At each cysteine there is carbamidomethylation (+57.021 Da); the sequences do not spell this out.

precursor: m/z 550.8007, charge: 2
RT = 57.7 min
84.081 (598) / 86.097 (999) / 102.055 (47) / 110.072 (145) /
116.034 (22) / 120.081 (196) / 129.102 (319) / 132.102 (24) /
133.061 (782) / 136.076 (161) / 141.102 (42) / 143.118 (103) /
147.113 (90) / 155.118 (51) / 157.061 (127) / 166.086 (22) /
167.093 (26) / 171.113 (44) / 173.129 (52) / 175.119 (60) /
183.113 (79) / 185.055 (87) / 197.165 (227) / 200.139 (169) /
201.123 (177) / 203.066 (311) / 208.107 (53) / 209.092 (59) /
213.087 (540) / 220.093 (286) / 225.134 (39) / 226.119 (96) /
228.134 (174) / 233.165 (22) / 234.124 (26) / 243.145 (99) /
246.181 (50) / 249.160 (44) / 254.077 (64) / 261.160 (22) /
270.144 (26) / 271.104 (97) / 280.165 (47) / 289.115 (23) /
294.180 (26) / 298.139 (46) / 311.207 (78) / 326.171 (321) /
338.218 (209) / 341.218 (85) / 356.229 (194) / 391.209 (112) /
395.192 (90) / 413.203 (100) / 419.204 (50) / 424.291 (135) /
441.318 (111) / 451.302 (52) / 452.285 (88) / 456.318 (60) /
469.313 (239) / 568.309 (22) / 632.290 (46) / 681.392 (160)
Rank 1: KNILPDLSSN (0.99)
PTMs: none | Chemical formula: C47H81N13O17 | Monoisotopic mass: 1099.5873 Da | Mass error: -0.4 ppm | Share of listed intensity explained: 68% | Observed mass: 1099.587 Da | Order not fixed by the main ion series: K1-N2, P5-D6, L7-S8
Fragment ions:
84.081 imm K-NH3
86.097 imm L/I
116.034 y1-NH3
133.061 y1
173.129 internal LS-CO
183.113 internal LS-H2O
200.139 internal NI-CO
201.123 internal LS
203.066 y2-NH3
213.087 internal PD
220.093 y2
225.134 b2-H2O
226.119 b2-NH3
228.134 internal NI
243.145 b2
289.115 y3-H2O
326.171 internal LPD
338.218 b3-H2O
341.218 internal NIL
356.229 b3
413.203 internal PDLS
441.318 a4
451.302 b4-H2O
452.285 b4-NH3
469.313 b4
632.290 y6
681.392 b6

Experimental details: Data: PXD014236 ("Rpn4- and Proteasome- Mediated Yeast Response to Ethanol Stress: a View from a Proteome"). This sample is of Saccharomyces cerevisiae origin. Protease used: trypsin. These spectra were measured on Q Exactive HF.